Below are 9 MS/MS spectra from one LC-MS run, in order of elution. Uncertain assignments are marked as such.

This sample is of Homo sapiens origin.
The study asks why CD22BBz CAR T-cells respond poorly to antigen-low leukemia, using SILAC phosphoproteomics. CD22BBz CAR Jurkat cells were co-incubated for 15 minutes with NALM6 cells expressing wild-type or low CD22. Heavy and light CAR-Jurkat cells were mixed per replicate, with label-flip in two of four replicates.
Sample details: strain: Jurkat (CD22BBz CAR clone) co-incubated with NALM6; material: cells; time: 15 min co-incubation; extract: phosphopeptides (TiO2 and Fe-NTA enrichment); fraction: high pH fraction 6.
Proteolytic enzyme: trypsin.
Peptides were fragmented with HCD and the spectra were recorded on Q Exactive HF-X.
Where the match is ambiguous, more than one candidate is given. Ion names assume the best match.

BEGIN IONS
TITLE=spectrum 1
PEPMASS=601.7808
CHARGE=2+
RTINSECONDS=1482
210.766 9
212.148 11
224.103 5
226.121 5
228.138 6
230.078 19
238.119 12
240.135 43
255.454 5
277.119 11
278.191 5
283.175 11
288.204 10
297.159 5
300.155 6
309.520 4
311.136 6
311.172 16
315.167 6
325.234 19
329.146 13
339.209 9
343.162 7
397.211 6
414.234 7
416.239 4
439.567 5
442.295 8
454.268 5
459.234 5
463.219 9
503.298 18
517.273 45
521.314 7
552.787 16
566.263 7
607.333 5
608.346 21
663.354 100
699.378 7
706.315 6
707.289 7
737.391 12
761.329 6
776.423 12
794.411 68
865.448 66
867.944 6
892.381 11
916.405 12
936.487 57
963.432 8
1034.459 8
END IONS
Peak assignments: 339.209 y3, 706.315 y6, 892.381 y8, 963.432 y9, 1034.459 y10, 566.263 y11^2, 240.135 b3, 311.172 b4, 521.314 y5-98, 608.346 y6-98, 737.391 y7-98, 794.411 y8-98, 865.448 y9-98, 936.487 y10-98, 517.273 y11-98^2, 283.175 a4, 552.787 prec-98^2, 297.159 PAAG internal, 329.146 AAGE internal
Possible identities: {"APAAGESLS[+79.9663]GTR[+6.0201]": 0.75, "APAAGES[+79.9663]LSGTR[+6.0201]": 0.25}
Precursor neutral mass: 1201.547 Da

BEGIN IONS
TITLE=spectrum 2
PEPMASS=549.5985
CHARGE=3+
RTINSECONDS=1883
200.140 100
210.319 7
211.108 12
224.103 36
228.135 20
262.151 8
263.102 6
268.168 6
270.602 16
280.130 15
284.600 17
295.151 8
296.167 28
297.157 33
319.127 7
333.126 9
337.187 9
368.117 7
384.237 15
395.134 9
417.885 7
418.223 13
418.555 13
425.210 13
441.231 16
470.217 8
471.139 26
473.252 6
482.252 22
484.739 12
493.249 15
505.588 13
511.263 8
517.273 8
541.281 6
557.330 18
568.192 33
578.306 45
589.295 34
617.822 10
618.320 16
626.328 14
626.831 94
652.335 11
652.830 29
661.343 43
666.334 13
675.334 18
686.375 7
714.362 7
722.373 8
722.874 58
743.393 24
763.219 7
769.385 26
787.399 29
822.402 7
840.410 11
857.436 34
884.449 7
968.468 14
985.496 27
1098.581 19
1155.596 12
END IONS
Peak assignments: 296.167 y2, 425.210 y3, 557.330 y4, 686.375 y5, 743.393 y6, 857.436 y7, 985.496 y8, 493.249 y8^2, 1098.581 y9, 1155.596 y10, 578.306 y10^2, 626.831 y11^2, 418.223 y11^3, 228.135 b2, 395.134 b3, 840.410 y7-17, 968.468 y8-17, 484.739 y8-17^2, 541.281 y9-17^2, 617.822 y11-18^2, 618.320 y11-17^2, 661.343 y12-98^2, 211.108 b2-17, 297.157 b3-98, 200.140 a2, 268.168 PGL internal, 418.555 y11^3 13C
Possible identities: {"NIS[+79.9663]PGLQNGEK[+4.0251]EDR[+6.0201]": 0.99}
Elemental formula: C57[13C]6H102[2H]4N21O28P
Calculated mass: 1645.7706 Da
Precursor error: +1.9 ppm
Precursor neutral mass: 1645.774 Da

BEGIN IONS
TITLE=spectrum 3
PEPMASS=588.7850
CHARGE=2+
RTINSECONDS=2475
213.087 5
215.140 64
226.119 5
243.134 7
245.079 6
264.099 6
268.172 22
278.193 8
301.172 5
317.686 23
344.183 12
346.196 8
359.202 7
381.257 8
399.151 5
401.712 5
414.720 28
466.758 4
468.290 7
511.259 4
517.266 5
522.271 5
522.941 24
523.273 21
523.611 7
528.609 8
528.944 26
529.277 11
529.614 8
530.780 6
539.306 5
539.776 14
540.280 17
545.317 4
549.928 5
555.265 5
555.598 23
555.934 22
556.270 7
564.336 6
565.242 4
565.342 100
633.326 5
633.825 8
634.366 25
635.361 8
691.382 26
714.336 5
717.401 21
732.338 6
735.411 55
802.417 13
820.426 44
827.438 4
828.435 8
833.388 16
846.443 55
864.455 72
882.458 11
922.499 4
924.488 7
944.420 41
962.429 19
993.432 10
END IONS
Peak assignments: 268.172 y2, 381.257 y3, 468.290 y4, 565.342 y5, 732.338 y6, 833.388 y7, 962.429 y8, 215.140 b2, 344.183 b3, 634.366 y6-98, 714.336 y6-18, 317.686 y6-98^2, 735.411 y7-98, 864.455 y8-98, 944.420 y8-18, 243.134 IE internal
Possible identities: {"TIETS[+79.9663]PSLSR[+6.0201]": 0.99}
Elemental formula: C39[13C]6H80N13O21P
Calculated mass: 1175.5531 Da
Precursor error: +2.0 ppm
Precursor neutral mass: 1175.555 Da

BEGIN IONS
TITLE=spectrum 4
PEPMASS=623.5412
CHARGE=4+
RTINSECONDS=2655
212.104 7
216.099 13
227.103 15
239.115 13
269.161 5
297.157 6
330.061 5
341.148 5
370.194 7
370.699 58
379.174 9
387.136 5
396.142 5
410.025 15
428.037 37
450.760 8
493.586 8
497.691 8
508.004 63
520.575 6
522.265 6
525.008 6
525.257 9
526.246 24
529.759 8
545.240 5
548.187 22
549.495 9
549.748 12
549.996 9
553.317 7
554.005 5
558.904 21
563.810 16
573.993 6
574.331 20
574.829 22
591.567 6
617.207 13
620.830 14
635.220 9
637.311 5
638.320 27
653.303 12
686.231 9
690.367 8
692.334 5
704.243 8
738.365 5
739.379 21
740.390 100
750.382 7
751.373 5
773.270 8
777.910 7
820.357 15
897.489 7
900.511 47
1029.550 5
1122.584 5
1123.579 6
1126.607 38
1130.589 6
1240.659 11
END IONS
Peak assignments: 553.317 y5, 690.367 y6, 900.511 y8, 450.760 y8^2, 1029.550 y9, 1126.607 y10, 563.810 y10^2, 1240.659 y11, 620.830 y11^2, 777.910 y15^2, 522.265 y21^4, 239.115 b2, 548.187 b5, 635.220 b6, 497.691 b10^2, 740.390 y14-18^2, 379.174 b4-98, 617.207 b6-18, 704.243 b7-18, 396.142 b8-18^2, 216.099 GAS internal, 341.148 NPE internal
Possible identities: {"THS[+79.9663]AASSSQGASVNPEPLHSSLDK[+4.0251]": 0.98}
Elemental formula: C99H156[2H]4N31O42P
Calculated mass: 2490.1326 Da
Precursor error: +1.2 ppm
Precursor neutral mass: 2490.136 Da

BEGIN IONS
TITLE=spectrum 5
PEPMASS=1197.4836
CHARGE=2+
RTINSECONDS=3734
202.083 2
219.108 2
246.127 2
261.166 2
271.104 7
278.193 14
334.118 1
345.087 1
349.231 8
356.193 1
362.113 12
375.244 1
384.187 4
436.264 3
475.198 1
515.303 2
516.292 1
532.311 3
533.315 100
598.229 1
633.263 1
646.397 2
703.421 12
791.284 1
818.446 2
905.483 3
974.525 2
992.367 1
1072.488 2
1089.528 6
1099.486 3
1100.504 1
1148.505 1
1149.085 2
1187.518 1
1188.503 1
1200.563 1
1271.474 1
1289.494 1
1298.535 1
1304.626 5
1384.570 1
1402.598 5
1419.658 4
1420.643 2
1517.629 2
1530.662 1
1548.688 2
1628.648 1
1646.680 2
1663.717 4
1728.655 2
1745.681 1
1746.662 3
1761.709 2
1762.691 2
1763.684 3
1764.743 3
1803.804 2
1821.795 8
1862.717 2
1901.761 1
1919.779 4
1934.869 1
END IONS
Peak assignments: 278.193 y2, 349.231 y3, 436.264 y4, 533.315 y5, 646.397 y6, 703.421 y7, 818.446 y8, 905.483 y9, 1072.488 y10, 1187.518 y11, 1402.598 y13, 1517.629 y14, 1646.680 y15, 1761.709 y16, 1862.717 y17, 1919.779 y18, 202.083 b2, 362.113 b3, 475.198 b4, 633.263 b6, 992.367 b9, 261.166 y2-17, 515.303 y5-18, 516.292 y5-17, 1089.528 y11-98, 1298.535 y12-17, 1304.626 y13-98, 1384.570 y13-18, 1419.658 y14-98, 1548.688 y15-98, 1628.648 y15-18, 1663.717 y16-98, 1764.743 y17-98, 1821.795 y18-98, 1901.761 y18-18, 1934.869 y19-98, 345.087 b3-17, 1763.684 b17-98, 334.118 a3, 1148.505 prec-98^2
Possible identities: {"SNC[+57.0215]LGTDEDSQDS[+79.9663]SDGIPSAPR[+6.0201]": 0.95}
Elemental formula: C83[13C]6H143N28O45PS
Calculated mass: 2392.9422 Da
Precursor error: +4.4 ppm
Precursor neutral mass: 2392.953 Da

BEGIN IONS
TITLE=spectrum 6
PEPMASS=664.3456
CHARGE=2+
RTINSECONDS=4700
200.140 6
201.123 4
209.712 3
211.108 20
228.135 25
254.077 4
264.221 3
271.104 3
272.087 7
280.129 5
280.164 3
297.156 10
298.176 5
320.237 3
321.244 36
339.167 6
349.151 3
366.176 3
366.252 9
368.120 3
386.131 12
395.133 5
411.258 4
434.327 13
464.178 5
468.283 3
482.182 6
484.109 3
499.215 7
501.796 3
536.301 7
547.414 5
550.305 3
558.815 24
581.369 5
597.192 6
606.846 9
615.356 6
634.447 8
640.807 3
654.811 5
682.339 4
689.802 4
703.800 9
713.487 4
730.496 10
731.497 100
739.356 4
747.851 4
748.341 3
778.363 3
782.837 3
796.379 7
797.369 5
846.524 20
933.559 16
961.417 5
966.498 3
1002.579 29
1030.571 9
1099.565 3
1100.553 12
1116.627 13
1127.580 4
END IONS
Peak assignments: 264.221 y2, 321.244 y3, 434.327 y4, 547.414 y5, 634.447 y6, 731.497 y7, 366.252 y7^2, 846.524 y8, 933.559 y9, 1100.553 y10, 228.135 b2, 395.133 b3, 597.192 b5, 713.487 y7-18, 1002.579 y10-98, 501.796 y10-98^2, 1116.627 y11-98, 558.815 y11-98^2, 211.108 b2-17, 297.156 b3-98, 499.215 b5-98, 796.379 b8-98, 966.498 b10-98, 200.140 a2, 615.356 prec-98^2, 201.123 SL internal, 280.164 PSL-18 internal, 298.176 PSL internal, 411.258 PSLI internal, 468.283 PSLIG internal, 484.109 NS[+79.9663]SD internal, 581.369 PSLIGL internal
Possible identities: {"LNS[+79.9663]SDPSLIGLK[+4.0251]": 0.99}
Elemental formula: C54H91[2H]4N14O22P
Calculated mass: 1326.6734 Da
Precursor error: +2.4 ppm
Precursor neutral mass: 1326.677 Da

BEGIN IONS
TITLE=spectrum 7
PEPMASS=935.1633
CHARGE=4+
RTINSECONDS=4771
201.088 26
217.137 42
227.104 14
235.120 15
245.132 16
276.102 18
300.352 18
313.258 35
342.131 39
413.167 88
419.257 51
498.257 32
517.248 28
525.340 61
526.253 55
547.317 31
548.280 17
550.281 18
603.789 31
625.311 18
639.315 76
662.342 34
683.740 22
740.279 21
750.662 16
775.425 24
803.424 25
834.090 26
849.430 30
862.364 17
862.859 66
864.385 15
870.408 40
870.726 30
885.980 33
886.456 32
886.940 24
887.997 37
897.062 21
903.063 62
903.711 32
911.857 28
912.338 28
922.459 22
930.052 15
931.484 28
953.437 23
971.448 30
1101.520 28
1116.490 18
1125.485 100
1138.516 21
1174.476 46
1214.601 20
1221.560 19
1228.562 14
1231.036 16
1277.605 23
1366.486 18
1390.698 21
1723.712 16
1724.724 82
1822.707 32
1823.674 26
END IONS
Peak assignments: 313.258 y2, 525.340 y4, 1822.707 y15, 911.857 y15^2, 1174.476 y20^2, 1231.036 y21^2, 245.132 b2, 550.281 b5, 803.424 b8, 931.484 b9, 603.789 b11^2, 1277.605 b12, 639.315 b12^2, 1390.698 b13, 1724.724 y15-98, 862.859 y15-98^2, 1125.485 y20-98^2, 217.137 a2, 775.425 a8, 342.131 PED internal, 413.167 PEDA internal, 526.253 PEDAI internal
Possible identities: {"MLPHAPGVQM[+15.9949]QAIPEDAIPEES[+79.9663]GDEDEDDPDK[+4.0251]R[+6.0201]": 0.90}
Elemental formula: C145[13C]6H232[2H]4N41O63PS2
Calculated mass: 3736.6155 Da
Precursor error: +2.3 ppm
Precursor neutral mass: 3736.624 Da

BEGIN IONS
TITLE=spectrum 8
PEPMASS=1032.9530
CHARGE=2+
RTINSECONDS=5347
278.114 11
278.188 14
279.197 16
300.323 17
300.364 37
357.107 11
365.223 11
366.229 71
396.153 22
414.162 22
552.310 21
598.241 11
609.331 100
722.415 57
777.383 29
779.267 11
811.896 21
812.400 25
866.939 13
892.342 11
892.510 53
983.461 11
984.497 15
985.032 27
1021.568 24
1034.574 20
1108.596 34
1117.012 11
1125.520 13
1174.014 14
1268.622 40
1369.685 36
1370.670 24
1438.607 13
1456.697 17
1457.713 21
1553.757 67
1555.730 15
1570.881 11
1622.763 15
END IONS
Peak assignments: 279.197 y2, 366.229 y3, 552.310 y4, 609.331 y5, 722.415 y6, 1021.568 y9, 1108.596 y10, 1268.622 y11, 1369.685 y12, 1456.697 y13, 1553.757 y14, 777.383 y14^2, 811.896 y15-98^2, 414.162 b4-98, 598.241 b6-98, 779.267 b7-18, 812.400 y15-98^2 13C, 1457.713 y13 13C
Possible identities: {"DTQS[+79.9663]PSTC[+57.0215]SEGLLGWSQK[+4.0251]": 0.98}
Elemental formula: C82H126[2H]4N23O35PS
Calculated mass: 2063.8809 Da
Precursor error: +5.1 ppm
Precursor neutral mass: 2063.891 Da

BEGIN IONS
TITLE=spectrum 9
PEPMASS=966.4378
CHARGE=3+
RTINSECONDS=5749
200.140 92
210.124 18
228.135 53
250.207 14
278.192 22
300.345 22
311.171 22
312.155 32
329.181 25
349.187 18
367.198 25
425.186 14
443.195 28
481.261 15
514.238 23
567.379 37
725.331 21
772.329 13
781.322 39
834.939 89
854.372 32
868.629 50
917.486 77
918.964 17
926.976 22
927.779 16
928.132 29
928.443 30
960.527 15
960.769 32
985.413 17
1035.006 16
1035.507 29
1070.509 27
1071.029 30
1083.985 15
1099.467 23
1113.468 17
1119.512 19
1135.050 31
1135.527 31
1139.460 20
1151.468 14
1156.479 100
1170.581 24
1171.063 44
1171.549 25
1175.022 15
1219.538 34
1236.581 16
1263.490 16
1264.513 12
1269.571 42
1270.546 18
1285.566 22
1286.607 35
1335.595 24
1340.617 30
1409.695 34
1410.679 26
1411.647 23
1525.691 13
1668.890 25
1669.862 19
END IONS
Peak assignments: 250.207 y2, 567.379 y5, 1409.695 y13, 1668.890 y15, 834.939 y15^2, 1083.985 y19^2, 1119.512 y20^2, 1219.538 y22^2, 1335.595 y24^2, 228.135 b2, 329.181 b3, 926.976 y17-98^2, 1035.006 y19-98^2, 1070.509 y20-98^2, 1135.050 y21-98^2, 1175.022 y21-18^2, 1286.607 y24-98^2, 210.124 b2-18, 311.171 b3-18, 312.155 b3-17, 443.195 b4-17, 514.238 b5-17, 1099.467 b20-18^2, 200.140 a2, 960.769 prec-17^3, 1035.507 y19-98^2 13C
Possible identities: {"QVTMAEASEDS[+79.9663]PR[+6.0201]PSAPDMEDFGLVK[+4.0251]": 0.85}
Elemental formula: C112[13C]6H184[2H]4N31O47PS2
Calculated mass: 2896.2905 Da
Precursor error: +0.4 ppm
Precursor neutral mass: 2896.292 Da